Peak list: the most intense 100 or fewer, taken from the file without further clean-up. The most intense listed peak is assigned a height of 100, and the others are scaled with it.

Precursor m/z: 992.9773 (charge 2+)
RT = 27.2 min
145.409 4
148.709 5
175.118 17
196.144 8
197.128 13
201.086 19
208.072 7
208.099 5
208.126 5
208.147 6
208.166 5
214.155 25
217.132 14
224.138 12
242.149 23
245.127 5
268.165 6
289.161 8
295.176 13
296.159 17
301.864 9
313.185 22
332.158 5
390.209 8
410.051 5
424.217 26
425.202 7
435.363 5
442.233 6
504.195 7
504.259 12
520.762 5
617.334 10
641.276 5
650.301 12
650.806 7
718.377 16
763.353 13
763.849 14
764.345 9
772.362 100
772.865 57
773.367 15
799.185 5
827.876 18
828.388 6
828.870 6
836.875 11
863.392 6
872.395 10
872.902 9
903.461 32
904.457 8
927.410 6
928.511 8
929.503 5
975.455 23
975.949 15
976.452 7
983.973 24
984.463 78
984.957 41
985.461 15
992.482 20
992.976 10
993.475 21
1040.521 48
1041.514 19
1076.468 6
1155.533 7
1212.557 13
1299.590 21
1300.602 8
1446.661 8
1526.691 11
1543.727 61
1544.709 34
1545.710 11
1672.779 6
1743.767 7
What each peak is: 772.362: y14++, 984.463: precursor-NH3++, 1543.727: y14, 772.865: y14++ isotope, 1040.521: y9, 984.957: precursor-NH3++ isotope, 903.461: y8, 424.217: b4-H2O, 214.155: a2, 983.973: precursor-H2O++, 242.149: b2, 313.185: b3, 1299.590: y12, 993.475: precursor++ isotope, 201.086: AE internal, 827.876: y15-H2O++, 296.159: b3-NH3, 175.118: y1, 718.377: y6, 773.367: y14++ 2nd isotope, 985.461: precursor-NH3++ 2nd isotope, 763.849: y14-NH3++, 217.132: PF-CO internal, 1212.557: y11, 763.353: y14-H2O++, 295.176: b3-H2O, 224.138: b2-H2O, 504.259: y4, 650.301: y12++, 1526.691: y14-NH3, 836.875: y15++, 872.395: y16++, 617.334: y5, 992.976: precursor++, 872.902: y16++ isotope, 764.345: y14-NH3++ isotope, 1300.602: y12 isotope, 289.161: y2, 1446.661: y13, 904.457: y8 isotope, 390.209: y3, 425.202: b4-NH3, 1743.767: y16, 650.806: y12++ isotope, 1155.533: y10, 442.233: b4, 863.392: y16-H2O++, 1672.779: y15, 927.410: b9-H2O, 520.762: y9++, 245.127: PF internal, 332.158: PFS internal
Leading candidate: QLAEPFSGDHGQTLNTNR
Confidence in the match: 99%
Mods: none
Chemical formula: C83H129N27O30
Precursor mass error: +0.1 ppm
Share of listed intensity explained: 79%
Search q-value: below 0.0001
Measured neutral mass: 1983.940 Da
Order not shown by the fragments: Q1-L2, G11-Q12

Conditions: Peptides were produced with trypsin as the protease. Spectra were acquired by HCD fragmentation; the instrument was Q Exactive.